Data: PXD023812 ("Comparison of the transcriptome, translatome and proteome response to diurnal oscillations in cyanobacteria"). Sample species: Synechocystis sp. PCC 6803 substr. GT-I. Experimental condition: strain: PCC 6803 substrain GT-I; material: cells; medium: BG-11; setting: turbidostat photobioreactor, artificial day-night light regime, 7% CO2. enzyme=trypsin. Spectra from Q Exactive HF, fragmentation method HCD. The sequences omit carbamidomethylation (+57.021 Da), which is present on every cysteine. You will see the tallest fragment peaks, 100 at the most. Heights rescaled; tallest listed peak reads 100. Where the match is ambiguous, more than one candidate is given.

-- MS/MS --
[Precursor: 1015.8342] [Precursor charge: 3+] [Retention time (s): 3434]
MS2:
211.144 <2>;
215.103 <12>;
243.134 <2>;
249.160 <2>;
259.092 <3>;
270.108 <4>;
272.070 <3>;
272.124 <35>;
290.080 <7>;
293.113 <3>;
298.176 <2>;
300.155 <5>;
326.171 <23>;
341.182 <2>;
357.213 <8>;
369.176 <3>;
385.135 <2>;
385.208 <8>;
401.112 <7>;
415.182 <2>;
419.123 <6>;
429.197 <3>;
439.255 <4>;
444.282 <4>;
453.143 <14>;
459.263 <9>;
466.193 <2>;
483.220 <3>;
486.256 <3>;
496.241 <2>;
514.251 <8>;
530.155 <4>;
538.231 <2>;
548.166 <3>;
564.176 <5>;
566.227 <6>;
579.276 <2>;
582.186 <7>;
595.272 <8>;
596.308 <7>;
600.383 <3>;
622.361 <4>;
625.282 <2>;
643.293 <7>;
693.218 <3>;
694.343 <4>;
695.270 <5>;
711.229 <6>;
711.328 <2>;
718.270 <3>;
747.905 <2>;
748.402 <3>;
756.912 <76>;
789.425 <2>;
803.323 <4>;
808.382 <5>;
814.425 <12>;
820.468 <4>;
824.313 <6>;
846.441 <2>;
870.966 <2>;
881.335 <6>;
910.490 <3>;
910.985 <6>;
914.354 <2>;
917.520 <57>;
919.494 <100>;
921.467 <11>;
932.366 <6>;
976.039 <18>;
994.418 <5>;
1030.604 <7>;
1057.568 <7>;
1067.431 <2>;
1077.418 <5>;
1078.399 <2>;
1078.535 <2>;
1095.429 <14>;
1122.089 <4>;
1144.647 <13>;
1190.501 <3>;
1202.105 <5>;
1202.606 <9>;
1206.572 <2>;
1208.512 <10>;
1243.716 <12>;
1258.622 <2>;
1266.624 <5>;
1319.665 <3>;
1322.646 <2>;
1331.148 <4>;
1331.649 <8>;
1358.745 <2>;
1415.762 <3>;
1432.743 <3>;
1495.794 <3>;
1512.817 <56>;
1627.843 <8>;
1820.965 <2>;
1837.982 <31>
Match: DVGLEECEYIPLDPGDVNLPGYRPTVK
Estimated confidence: 99%
Molecular formula: C135H209N33O45S
Monoisotopic mass: 3044.4801 Da
Bond coverage: 21 of 26
Source protein: Acetolactate synthase (ilvG, P73913)
Taxon: Synechocystis sp.
Precursor neutral mass: 3044.481 Da
Order not shown by the fragments: D1-V2, G21-Y22, P24-K27
Ion assignments: 444.282 is y4 | 600.383 is y5 | 820.468 is y7 | 917.520 is y8 | 459.263 is y8^2 | 1030.604 is y9 | 1144.647 is y10 | 1243.716 is y11 | 622.361 is y11^2 | 1358.745 is y12 | 1415.762 is y13 | 1512.817 is y14 | 756.912 is y14^2 | 1627.843 is y15 | 814.425 is y15^2 | 870.966 is y16^2 | 1837.982 is y17 | 919.494 is y17^2 | 976.039 is y18^2 | 1057.568 is y19^2 | 1122.089 is y20^2 | 1202.105 is y21^2 | 1266.624 is y22^2 | 1331.148 is y23^2 | 215.103 is b2 | 272.124 is b3 | 385.208 is b4 | 514.251 is b5 | 643.293 is b6 | 803.323 is b7 | 932.366 is b8 | 1095.429 is b9 | 1208.512 is b10 | 1495.794 is y14-NH3 | 747.905 is y14-H2O^2 | 748.402 is y14-NH3^2 | 1820.965 is y17-NH3 | 910.490 is y17-H2O^2 | 910.985 is y17-NH3^2 | 496.241 is b5-H2O | 625.282 is b6-H2O | 914.354 is b8-H2O | 1077.418 is b9-H2O | 1190.501 is b10-H2O | 357.213 is a4 | 486.256 is a5 | 1067.431 is a9 | 211.144 is int(IP) | 243.134 is int(LE) | 259.092 is int(EE) | 270.108 is int(DPG) | 272.070 is int(EC-H2O) | 290.080 is int(EC) | 293.113 is int(EY) | 298.176 is int(PTV) | 300.155 is int(GLE) | 326.171 is int(PLD) | 369.176 is int(PGDV) | 385.135 is int(DPGD) | 401.112 is int(EEC-H2O) | 419.123 is int(EEC) | 429.197 is int(GLEE) | 439.255 is int(IPLD) | 453.143 is int(CEY) | 483.220 is int(PGDVN) | 548.166 is int(EECE) | 566.227 is int(CEYI) | 582.186 is int(ECEY) | 595.272 is int(PLDPGD) | 596.308 is int(PGDVNL) | 1202.606 is y21^2 iso1 | 1331.649 is y23^2 iso1